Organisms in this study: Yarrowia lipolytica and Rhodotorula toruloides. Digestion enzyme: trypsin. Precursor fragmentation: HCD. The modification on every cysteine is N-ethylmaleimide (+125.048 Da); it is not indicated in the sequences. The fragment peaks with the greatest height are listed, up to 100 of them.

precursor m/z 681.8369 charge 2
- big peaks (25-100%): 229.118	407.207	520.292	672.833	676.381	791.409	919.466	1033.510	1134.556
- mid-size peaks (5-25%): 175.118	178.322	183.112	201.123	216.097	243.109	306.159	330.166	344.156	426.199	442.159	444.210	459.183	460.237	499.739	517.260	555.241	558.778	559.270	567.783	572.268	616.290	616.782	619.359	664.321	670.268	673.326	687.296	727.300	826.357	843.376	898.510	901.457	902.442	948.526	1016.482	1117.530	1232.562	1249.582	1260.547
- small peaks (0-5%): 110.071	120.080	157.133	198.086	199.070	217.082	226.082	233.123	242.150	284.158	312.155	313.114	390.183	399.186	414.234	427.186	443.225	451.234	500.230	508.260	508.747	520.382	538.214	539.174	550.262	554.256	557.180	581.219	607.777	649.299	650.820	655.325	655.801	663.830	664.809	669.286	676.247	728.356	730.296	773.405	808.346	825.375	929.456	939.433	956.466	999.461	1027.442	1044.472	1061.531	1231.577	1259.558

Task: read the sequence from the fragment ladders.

The 2+ precursor at m/z 681.8369 corresponds to a neutral mass of 1361.659 Da.

y ladder from the C-terminus, baseline water + proton = 19.018:
y1 175.118: +156.100 = R
y2 306.159: +131.041 = M
y3 407.207: +101.048 = T
y4 520.292: +113.085 = L/I
y5 619.359: +99.067 = V
y6 676.381: +57.022 = G
y7 791.409: +115.028 = D
y8 919.466: +128.057 = Q
y9 1033.510: +114.044 = N
y10 1134.556: +101.046 = T
y11 1249.582: +115.026 = D
Difference between MH+ and the last y ion: 113.08 = L/I

b-ion ladder, read starting at the N-terminus, from a single proton (1.007):
b2 229.118: +228.111 = tentatively D + L/I, or E + V, or M + P, order unknown
b3 330.166: +101.048 = T
b4 444.210: +114.044 = N
b5 572.268: +128.058 = Q
b6 687.296: +115.028 = D
b 956.466: +269.170 = tentatively L/I + R, order unknown
Between the last b ion and the whole peptide (MH+ - H2O): 388.19 = residues left unassigned

This spectrum was matched to LDTNQDGVLTMR, which has a computed mass of 1361.661 Da. The ladders do not distinguish L from I.

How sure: very high
Identified fragments: 175.118: y1; 198.086: int TN-H2O; 199.070: int DT-H2O; 201.123: a2; 216.097: int TN; 217.082: int DT; 229.118: b2; 243.109: int NQ; 306.159: y2; 312.155: b3-H2O; 330.166: b3; 344.156: int TNQ; 390.183: y3-NH3; 407.207: y3; 426.199: b4-H2O; 427.186: b4-NH3; 444.210: b4; 451.234: y8-H2O++; 459.183: int DTNQ; 460.237: y8++; 508.747: y9-NH3++; 517.260: y9++; 520.292: y4; 554.256: b5-H2O; 555.241: b5-NH3; 558.778: y10-H2O++; 559.270: y10-NH3++; 567.783: y10++; 572.268: b5; 616.290: y11-H2O++; 616.782: y11-NH3++; 619.359: y5; 669.286: b6-H2O; 670.268: b6-NH3; 672.833: parent-H2O++; 673.326: parent-NH3++; 676.381: y6; 687.296: b6; 791.409: y7; 825.375: b8-H2O; 826.357: b8-NH3; 901.457: y8-H2O; 902.442: y8-NH3; 919.466: y8; 939.433: b9-NH3; 956.466: b9; 1016.482: y9-NH3; 1033.510: y9; 1117.530: y10-NH3; 1134.556: y10; 1231.577: y11-H2O; 1232.562: y11-NH3; 1249.582: y11